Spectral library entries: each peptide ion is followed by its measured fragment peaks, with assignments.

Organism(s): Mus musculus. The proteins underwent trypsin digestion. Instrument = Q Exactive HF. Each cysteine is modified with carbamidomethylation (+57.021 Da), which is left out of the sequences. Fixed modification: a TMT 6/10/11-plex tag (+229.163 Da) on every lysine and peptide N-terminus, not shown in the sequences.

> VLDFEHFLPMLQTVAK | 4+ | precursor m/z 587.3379
120.081   318 = Imm-F
136.076   119
153.102   88
167.082   38
173.129   91
175.119   35
195.077   30
201.106   129 = PM-CO internal
212.103   111
229.101   212 = PM internal
230.170   416 = cleaved tag
325.151   30
329.239   82 = b1
341.186   31
342.184   82 = LPM internal
376.276   446 = y1
430.286   47 = y2-NH3
447.313   999 = y2
471.765   48
473.328   117
485.763   991 = b6²⁺
545.301   214
546.382   210 = y3
557.350   402 = b3
559.298   551 = b7²⁺
593.349   180
601.842   90
615.839   160 = b8²⁺
647.429   156 = y4
664.365   33 = b9²⁺
700.433   41
704.418   113 = b4
709.747   56
756.413   41
805.465   110 = a5
833.461   809 = b5
942.523   31 = a6
970.520   168 = b6
1230.674   36 = b8
1231.673   44 = b8 13C
Probability: 0.99

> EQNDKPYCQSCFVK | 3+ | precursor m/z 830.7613
120.081   42 = Imm-F
155.126   25
173.150   54
175.119   74
176.159   28
186.153   66
188.160   79
230.170   999 = cleaved tag
233.128   23 = PY-CO internal
248.181   101
261.123   27 = PY internal
272.171   26
313.243   28
331.217   111 = a1
359.213   206 = b1
376.275   382 = y1
455.318   27 = KP internal
475.344   152 = y2
487.270   60 = b2
523.306   24
537.303   94 = b5²⁺
601.314   76 = b3
622.412   95 = y3
644.355   57
653.363   54
653.864   62
709.234   26
716.341   458 = b4
733.372   69
782.441   72 = y4
811.404   51 = b9²⁺
869.474   82 = y5
887.971   72 = y10²⁺
916.472   52
919.479   54
921.436   48
1073.597   53 = b5
1157.561   26 = y7
1158.567   56
1417.680   63 = y9
Probability: 0.99

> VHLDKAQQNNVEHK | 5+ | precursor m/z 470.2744
120.081   62
173.150   35
175.119   49
186.153   35
219.655   185
230.170   999 = cleaved tag
233.652   95 = b2²⁺
234.168   43
248.166   51
248.181   183
257.171   135 = y2²⁺
291.654   54
301.243   153 = a1
312.687   46 = y3-H2O²⁺
313.243   50
329.238   319 = b1
330.270   59
347.708   221 = b4²⁺
351.227   143 = b5³⁺
374.906   81 = b6³⁺
376.275   478 = y1
380.581   68
408.260   40
417.592   83 = b7³⁺
429.302   38 = KA internal
438.303   66 = a2
460.278   42 = b8³⁺
466.297   370 = b2
473.292   66 = DK internal
495.324   50 = y2-H2O
513.335   313 = y2
526.337   86 = b5²⁺
544.329   40 = DKA internal
547.858   37
561.855   76 = b6²⁺
576.391   36
624.367   65 = y3-H2O
625.884   115 = b7²⁺
642.377   118 = y3
694.408   58 = b4
Probability: 0.99

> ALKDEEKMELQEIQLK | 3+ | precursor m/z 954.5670
138.055   63
155.126   62
156.123   84
158.136   59
159.133   52
173.150   75
176.160   57
186.153   84
188.160   72
212.511   159
229.167   59
230.170   999 = cleaved tag
248.181   162
273.213   73 = a1
301.208   129 = b1
376.276   425 = y1
414.292   72 = b2
443.792   85 = b4²⁺
473.328   84
489.360   190 = y2
551.826   63
600.392   56 = y3-NH3
617.419   216 = y3
730.502   128 = y4
737.464   73
751.464   77 = b7²⁺
771.550   55 = b3
816.987   63 = b8²⁺
859.552   63 = y5
867.508   92
881.506   139 = b9²⁺
886.577   217 = b4
938.046   98 = b10²⁺
1002.078   139 = b11²⁺
1052.601   69
1066.599   163 = b12²⁺
1100.689   73 = y7
1123.141   59 = b13²⁺
1187.169   55 = b14²⁺
1352.284   84
Probability: 0.99